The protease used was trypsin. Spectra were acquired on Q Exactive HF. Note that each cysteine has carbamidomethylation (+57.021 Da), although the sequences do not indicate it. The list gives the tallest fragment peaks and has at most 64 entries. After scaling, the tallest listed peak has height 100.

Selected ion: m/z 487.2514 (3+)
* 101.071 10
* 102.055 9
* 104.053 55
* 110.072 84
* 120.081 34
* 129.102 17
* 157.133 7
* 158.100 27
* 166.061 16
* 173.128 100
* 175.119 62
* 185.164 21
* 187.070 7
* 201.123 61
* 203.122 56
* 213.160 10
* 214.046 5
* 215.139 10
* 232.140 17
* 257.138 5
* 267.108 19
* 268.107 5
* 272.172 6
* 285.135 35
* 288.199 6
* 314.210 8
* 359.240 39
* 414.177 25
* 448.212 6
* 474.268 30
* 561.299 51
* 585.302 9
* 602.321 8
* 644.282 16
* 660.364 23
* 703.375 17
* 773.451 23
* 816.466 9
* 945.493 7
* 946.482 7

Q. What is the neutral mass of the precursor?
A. That works out to 1458.732 Da: (m/z − 1.00728) × 3.

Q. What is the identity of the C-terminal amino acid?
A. R = arginine.

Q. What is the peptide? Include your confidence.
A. MVFHEITQDAIR
Probability correct: 99%

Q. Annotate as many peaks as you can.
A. [(175.119, "y1"), (288.199, "y2"), (359.240, "y3"), (474.268, "y4"), (602.321, "y5"), (703.375, "y6"), (816.466, "y7"), (945.493, "y8"), (644.282, "b5"), (585.302, "y5-NH3"), (203.122, "a2"), (187.070, "int DA"), (215.139, "int IT"), (257.138, "int FH-CO"), (267.108, "int HE"), (285.135, "int FH"), (414.177, "int FHE"), (101.071, "imm Q"), (102.055, "imm E"), (104.053, "imm M"), (110.072, "imm H"), (120.081, "imm F")]
Likely interfering peptide: SILVLSEGR, charge 2, m/z 487.29; its peaks: b2 201.123, y2 232.140, b3 314.210, y4 448.212, y5 561.299, y6 660.364, y7 773.451